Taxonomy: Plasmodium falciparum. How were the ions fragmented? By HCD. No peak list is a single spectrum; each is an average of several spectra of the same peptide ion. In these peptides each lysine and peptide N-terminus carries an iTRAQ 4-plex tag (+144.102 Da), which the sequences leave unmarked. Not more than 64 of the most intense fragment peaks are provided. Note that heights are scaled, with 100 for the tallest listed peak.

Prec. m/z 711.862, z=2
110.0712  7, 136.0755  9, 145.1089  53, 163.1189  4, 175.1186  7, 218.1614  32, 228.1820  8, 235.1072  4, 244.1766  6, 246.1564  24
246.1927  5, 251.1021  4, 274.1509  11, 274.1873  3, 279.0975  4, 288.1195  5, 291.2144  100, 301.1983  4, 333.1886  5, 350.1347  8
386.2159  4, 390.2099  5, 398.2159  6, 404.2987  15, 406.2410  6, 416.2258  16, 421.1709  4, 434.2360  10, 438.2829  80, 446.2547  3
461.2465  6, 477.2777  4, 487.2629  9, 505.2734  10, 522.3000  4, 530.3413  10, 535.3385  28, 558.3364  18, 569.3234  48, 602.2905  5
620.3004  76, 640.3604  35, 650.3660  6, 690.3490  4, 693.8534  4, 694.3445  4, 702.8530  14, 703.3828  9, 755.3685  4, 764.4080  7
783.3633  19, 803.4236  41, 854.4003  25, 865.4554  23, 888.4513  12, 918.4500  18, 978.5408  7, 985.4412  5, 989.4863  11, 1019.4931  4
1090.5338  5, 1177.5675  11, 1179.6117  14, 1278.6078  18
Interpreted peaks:
291.2144 → y1
438.2829 → y2
569.3234 → y3
640.3604 → y4
803.4236 → y5
918.4500 → y6
989.4863 → y7
1090.5338 → y8
1177.5675 → y9
246.1564 → b1
333.1886 → b2
434.2360 → b3
505.2734 → b4
620.3004 → b5
783.3633 → b6
854.4003 → b7
985.4412 → b8
274.1873 → y1-NH3
416.2258 → b3-H2O
487.2629 → b4-H2O
602.2905 → b5-H2O
218.1614 → a1
406.2410 → a3
477.2777 → a4
755.3685 → a6
702.8530 → parent-H2O^2
235.1072 → int YA
251.1021 → int DY-CO
279.0975 → int DY
288.1195 → int TAD
350.1347 → int ADY
421.1709 → int ADYA
136.0755 → immonium Y
145.1089 → intact tag
Top candidate: TSTADYAMFK
Match confidence: very strong
Modifications: only the fixed ones
Chemical formula: C58[13C]6H99N13[15N]2O19S
Matched intensity: 73%
Bonds covered: 9 of 9
Order not fixed by the main ion series: none